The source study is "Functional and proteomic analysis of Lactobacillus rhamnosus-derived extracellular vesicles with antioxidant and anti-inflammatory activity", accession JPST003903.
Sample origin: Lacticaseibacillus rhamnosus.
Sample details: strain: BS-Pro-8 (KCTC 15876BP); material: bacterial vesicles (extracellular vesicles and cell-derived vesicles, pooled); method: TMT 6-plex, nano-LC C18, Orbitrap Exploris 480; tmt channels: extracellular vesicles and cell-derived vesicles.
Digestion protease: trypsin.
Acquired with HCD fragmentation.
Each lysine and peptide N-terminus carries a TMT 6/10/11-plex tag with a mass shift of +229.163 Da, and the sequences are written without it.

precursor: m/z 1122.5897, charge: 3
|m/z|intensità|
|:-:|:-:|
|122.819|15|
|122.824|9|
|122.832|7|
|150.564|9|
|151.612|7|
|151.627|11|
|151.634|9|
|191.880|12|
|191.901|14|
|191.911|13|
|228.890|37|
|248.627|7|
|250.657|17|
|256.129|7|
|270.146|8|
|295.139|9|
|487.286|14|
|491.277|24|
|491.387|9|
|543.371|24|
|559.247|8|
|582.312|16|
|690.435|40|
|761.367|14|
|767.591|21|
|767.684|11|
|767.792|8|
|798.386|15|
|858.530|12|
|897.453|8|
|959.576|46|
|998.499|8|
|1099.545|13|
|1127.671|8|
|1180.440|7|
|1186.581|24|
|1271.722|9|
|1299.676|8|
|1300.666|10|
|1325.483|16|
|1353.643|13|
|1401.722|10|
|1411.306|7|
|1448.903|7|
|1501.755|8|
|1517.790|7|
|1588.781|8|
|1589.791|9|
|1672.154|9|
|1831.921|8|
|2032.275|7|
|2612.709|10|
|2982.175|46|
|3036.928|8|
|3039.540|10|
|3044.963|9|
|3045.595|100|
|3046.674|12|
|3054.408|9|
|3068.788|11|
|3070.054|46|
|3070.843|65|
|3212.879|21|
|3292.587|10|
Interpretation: TLVFPATPASGYTLESTTLSTTVTDQAHAR (99%)
Mods: only the fixed ones | Explained intensity: 27% | Bonds covered: 15 of 29 | Observed mass: 3364.747 Da | Peptide ends: one end was not made by the enzyme
Matched peaks:
- y5, 582.312
- y7, 798.386
- y8, 897.453
- y9, 998.499
- y10, 1099.545
- y11, 1186.581
- y12, 1299.676
- y14, 1501.755
- y15, 1588.781
- b3, 543.371
- b4, 690.435
- b6, 858.530
- b7, 959.576
- b9, 1127.671
- b11, 1271.722
- int PAS, 256.129
- int PAT, 270.146
- y15 13C, 1589.791